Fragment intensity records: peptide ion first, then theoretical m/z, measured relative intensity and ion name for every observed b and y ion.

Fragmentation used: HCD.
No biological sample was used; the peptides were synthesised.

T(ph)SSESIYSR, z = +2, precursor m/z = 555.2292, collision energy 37
* 175.119 18 y1+
* 262.151 19 y2+
* 425.214 68 y3+
* 538.298 31 y4+
* 625.330 100 y5+
* 754.373 46 y6+
* 841.405 11 y7+
* 928.437 4 y8+

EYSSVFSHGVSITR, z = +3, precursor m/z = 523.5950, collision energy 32
* 175.119 7 y1+
* 276.167 5 y2+
* 293.113 5 b2+
* 385.219 68 y7++
* 389.251 4 y3+
* 428.735 43 y8++
* 476.283 25 y4+
* 502.270 100 y9++
* 551.804 47 y10++
* 575.351 10 y5+
* 595.320 44 y11++
* 632.373 65 y6+
* 638.836 74 y12++
* 720.367 4 y13++
* 769.432 20 y7+
* 856.464 22 y8+
* 1003.532 14 y9+

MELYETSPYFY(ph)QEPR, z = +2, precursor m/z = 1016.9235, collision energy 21
* 261.090 14 b2+
* 272.172 22 y2+
* 374.174 17 b3+
* 401.214 6 y3+
* 537.238 16 b4+
* 666.280 18 b5+
* 748.808 6 y11++
* 767.328 24 b6+
* 830.340 18 y12++
* 854.360 23 b7+
* 886.882 15 y13++
* 1179.487 100 y8+
* 1266.519 65 y9+
* 1367.567 38 y10+
* 1496.609 14 y11+

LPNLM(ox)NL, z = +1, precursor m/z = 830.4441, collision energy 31
* 211.144 19 b2+
* 246.145 9 y2+
* 325.187 100 b3+
* 393.180 22 y3+
* 438.271 44 b4+
* 506.264 8 y4+
* 585.307 26 b5+
* 699.349 21 b6+
* 717.360 46 y6+

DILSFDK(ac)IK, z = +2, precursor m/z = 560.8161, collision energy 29
* 147.113 5 y1+
* 229.118 67 b2+
* 260.197 4 y2+
* 342.202 12 b3+
* 346.703 2 y5++
* 429.234 3 b4+
* 430.302 7 y3+
* 446.761 8 y7++
* 545.329 14 y4+
* 576.303 1 b5+
* 692.398 37 y5+
* 779.430 100 y6+
* 892.514 86 y7+

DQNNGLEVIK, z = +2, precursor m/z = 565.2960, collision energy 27
* 147.113 35 y1+
* 244.093 64 b2+
* 260.197 26 y2+
* 358.136 8 b3+
* 359.265 16 y3+
* 443.753 2 y8++
* 472.179 5 b4+
* 488.308 21 y4+
* 507.783 4 y9++
* 529.200 2 b5+
* 601.392 8 y5+
* 642.284 2 b6+
* 658.413 39 y6+
* 771.327 2 b7+
* 772.456 30 y7+
* 886.499 100 y8+
* 983.479 2 b9+

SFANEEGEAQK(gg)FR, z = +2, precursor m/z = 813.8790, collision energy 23
* 175.119 18 y1+
* 235.108 23 b2+
* 306.145 15 b3+
* 322.187 27 y2+
* 420.188 15 b4+
* 549.230 27 b5+
* 564.325 32 y3+
* 661.310 42 y10++
* 678.273 20 b6+
* 692.384 30 y4+
* 696.829 89 y11++
* 763.421 47 y5+
* 770.363 11 y12++
* 864.337 12 b8+
* 892.464 21 y6+
* 935.374 10 b9+
* 949.485 100 y7+
* 1063.433 10 b10+
* 1078.528 73 y8+
* 1207.570 33 y9+
* 1305.571 14 b11+
* 1321.613 20 y10+
* 1392.650 13 y11+
* 1452.639 9 b12+

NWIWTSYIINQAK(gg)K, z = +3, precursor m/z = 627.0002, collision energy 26
* 147.113 16 y1+
* 301.130 66 b2+
* 351.698 12 y5++
* 389.251 11 y2+
* 408.240 14 y6++
* 414.214 39 b3+
* 460.288 17 y3+
* 464.782 5 y7++
* 546.314 8 y8++
* 588.346 17 y4+
* 589.830 10 y9++
* 600.293 6 b4+
* 640.354 21 y10++
* 702.389 80 y5+
* 733.394 100 y11++
* 789.936 87 y12++
* 815.473 53 y6+
* 882.975 6 y13++
* 928.557 20 y7+
* 951.436 10 b7+
* 1064.520 9 b8+
* 1091.621 6 y8+
* 1178.653 15 y9+
* 1279.700 13 y10+